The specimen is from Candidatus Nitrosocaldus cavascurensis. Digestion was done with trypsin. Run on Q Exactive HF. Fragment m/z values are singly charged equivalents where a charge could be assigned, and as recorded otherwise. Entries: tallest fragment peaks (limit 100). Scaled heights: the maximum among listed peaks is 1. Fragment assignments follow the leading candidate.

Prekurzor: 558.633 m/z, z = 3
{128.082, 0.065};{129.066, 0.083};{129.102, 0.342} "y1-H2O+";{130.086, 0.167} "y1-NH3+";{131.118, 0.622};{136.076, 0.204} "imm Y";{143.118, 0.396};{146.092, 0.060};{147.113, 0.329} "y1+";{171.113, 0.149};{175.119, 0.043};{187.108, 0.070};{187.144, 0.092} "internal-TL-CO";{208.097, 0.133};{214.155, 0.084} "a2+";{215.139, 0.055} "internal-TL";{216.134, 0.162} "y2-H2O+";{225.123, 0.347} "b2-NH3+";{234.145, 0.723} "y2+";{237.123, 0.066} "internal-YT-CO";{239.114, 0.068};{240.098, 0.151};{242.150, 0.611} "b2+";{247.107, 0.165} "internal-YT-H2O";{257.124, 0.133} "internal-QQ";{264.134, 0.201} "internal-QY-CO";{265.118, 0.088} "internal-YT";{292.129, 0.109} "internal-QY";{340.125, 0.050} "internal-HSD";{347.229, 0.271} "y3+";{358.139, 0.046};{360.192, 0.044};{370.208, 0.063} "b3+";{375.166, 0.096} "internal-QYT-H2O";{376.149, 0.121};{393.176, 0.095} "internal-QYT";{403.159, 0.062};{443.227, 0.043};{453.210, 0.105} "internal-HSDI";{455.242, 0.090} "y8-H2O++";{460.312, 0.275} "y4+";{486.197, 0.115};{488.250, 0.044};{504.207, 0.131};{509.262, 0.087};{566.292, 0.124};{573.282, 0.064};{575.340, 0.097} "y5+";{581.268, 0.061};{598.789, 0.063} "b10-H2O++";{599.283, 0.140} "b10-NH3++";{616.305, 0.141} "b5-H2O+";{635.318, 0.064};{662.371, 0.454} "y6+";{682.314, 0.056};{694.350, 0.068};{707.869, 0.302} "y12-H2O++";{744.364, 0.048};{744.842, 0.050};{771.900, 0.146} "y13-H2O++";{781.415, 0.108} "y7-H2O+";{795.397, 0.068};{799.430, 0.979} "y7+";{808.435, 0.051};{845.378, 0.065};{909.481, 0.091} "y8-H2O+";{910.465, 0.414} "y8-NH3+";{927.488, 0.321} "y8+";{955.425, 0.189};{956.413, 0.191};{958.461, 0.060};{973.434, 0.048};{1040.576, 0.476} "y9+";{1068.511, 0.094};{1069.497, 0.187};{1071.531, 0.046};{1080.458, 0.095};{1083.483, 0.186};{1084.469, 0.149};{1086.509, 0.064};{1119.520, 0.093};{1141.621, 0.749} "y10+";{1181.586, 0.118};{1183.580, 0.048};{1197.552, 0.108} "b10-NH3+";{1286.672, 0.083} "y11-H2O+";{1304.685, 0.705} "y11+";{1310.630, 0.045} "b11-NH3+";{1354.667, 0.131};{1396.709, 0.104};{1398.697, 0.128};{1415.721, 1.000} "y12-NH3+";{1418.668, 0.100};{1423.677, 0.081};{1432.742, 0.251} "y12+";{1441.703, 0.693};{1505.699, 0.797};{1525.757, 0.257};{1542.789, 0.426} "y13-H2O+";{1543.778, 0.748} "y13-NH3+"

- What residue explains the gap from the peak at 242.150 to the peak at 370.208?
  For a gap of 128.058, the match is glutamine (Q), with residue mass 128.059.

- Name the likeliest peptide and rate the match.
  IQQYTLQHSDILSK
Assignment confidence: 99%

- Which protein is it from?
  Uncharacterized protein (NCAV_0122, A0A2K5ANV6), residues 359 to 372.